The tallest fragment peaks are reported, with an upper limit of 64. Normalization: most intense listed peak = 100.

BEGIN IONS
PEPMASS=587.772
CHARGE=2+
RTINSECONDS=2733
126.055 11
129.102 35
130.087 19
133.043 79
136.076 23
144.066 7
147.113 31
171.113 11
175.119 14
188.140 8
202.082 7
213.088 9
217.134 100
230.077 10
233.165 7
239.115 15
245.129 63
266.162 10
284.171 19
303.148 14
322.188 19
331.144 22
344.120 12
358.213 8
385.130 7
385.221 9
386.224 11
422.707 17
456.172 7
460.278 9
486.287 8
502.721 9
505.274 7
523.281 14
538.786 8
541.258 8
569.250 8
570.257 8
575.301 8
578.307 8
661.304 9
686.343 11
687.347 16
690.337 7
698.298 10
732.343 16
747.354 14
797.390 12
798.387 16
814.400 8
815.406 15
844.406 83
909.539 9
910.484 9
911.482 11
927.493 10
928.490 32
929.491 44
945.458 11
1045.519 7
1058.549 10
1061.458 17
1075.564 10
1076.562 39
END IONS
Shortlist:
1. IGC(+57.02)PGDDALEK: 99%
Chemical formula: C48H79N13O19S | Monoisotopic mass: 1173.5336 Da | Matched intensity: 34% | Bonds covered: 8 of 10 | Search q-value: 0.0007 | Protein match: Phosphoserine aminotransferase (692964, Q2F5M8) | Location: 302-312 | Organism: Bombyx mori | Neutral mass: 1173.529 Da | Order taken from the database: A8-E10
Peak identities:
  147.113 y1
  460.278 y4
  575.301 y5
  690.337 y6
  747.354 y7
  844.406 y8
  422.707 y8 2+
  502.721 y9 2+
  1061.458 y10
  171.113 b2
  331.144 b3
  129.102 y1-H2O
  130.087 y1-NH3
  303.148 a3
  456.172 int PGDDA
  133.043 imm. C(cam)

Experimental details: Derived from Bombyx mori. The sample: material: whole animal; time: egg, freshly laid (white); stage: egg. Digestion enzyme: trypsin. Spectra were acquired by HCD fragmentation; the instrument was Orbitrap Exploris 480.